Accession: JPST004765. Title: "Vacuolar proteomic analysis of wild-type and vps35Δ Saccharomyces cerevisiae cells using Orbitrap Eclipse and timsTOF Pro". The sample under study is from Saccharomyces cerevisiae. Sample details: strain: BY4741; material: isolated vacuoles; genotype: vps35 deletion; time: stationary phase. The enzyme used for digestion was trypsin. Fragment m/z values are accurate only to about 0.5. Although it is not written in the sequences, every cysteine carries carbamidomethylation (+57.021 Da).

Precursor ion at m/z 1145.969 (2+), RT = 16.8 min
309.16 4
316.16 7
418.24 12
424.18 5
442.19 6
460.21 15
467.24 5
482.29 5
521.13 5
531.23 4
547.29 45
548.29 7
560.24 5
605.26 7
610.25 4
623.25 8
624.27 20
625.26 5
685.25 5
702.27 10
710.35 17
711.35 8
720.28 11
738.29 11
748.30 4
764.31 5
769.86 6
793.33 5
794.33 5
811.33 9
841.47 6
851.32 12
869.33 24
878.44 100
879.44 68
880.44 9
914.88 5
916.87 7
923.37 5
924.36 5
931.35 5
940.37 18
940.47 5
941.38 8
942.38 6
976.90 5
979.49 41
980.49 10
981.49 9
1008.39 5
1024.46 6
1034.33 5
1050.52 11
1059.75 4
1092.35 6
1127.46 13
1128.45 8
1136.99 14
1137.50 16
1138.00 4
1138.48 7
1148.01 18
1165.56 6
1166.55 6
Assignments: [(418.24, "y3"), (547.29, "y4"), (710.35, "y5"), (878.44, "y7"), (979.49, "y8"), (1050.52, "y9"), (1165.56, "y10"), (1024.46, "y17^2"), (460.21, "b4"), (623.25, "b5"), (738.29, "b6"), (869.33, "b7"), (940.37, "b8"), (764.31, "y6-NH3"), (442.19, "b4-H2O"), (605.26, "b5-H2O"), (720.28, "b6-H2O"), (851.32, "b7-H2O"), (923.37, "b8-NH3"), (1136.99, "precursor-H2O^2"), (548.29, "y4 M+1"), (711.35, "y5 M+1"), (879.44, "y7 M+1"), (980.49, "y8 M+1")]
Interpretation: ENTDYDMAWDATPAYEQDR
Confidence in the match: 0.90
Modified residues: none | Chemical formula: C97H135N25O38S | Matched intensity: 63% | Bond coverage: 13 of 18 | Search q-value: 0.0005 | Termini: one end was not made by the enzyme